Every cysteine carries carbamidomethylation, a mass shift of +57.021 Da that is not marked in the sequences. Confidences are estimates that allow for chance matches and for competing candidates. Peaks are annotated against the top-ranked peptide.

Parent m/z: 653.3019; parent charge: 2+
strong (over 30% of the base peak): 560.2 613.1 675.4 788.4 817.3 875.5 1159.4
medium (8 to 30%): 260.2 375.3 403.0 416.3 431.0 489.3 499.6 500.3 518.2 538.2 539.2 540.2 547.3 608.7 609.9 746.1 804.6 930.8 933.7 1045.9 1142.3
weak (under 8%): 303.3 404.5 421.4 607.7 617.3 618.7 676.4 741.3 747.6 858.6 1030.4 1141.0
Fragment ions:
- 675.4: y(6)
- 613.1: b(6)-H2O
- 1159.4: b(11)
- 875.5: y(8)
- 560.2: y(5)
- 788.4: y(7)
- 817.3: b(8)
- 518.2: b(5)
- 489.3: y(4)
- 431.0: b(4)
- 746.1: b(7)
- 1142.3: b(11)-NH3
- 403.0: a(4)
- 500.3: b(5)-H2O
- 375.3: y(3)
- 260.2: y(2)
- 676.4: y(6) isotope
Candidates:
- [-17.0265]-QGDFSLDANDIK: confident, 99%
Modified residues: cyclisation to pyroglutamate on the N-terminus
Calculated monoisotopic mass: 1304.5885 Da
Share of listed intensity explained: 68%
Bond coverage: 8 of 11
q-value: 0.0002
Protein's organism: Bacillus subtilis
Measured neutral mass: 1304.589 Da
Order not fixed by the main ion series: Q1-F4

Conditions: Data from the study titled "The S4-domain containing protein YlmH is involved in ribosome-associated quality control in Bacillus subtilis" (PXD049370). Sample species: Bacillus subtilis subsp. subtilis str. 168. The study looks for new ribosome rescue factors in Bacillus subtilis and identifies YlmH as a ribosome-associated quality control factor. Proteomics of anti-FLAG pull-downs (YlmH-FLAG, other tagged proteins and an untagged control) confirmed that YlmH co-purifies with 50S ribosomal subunit proteins. For digestion, trypsin was used. Instrument | Q Exactive Plus. MS2 resolution: low (0.5 m/z tolerance).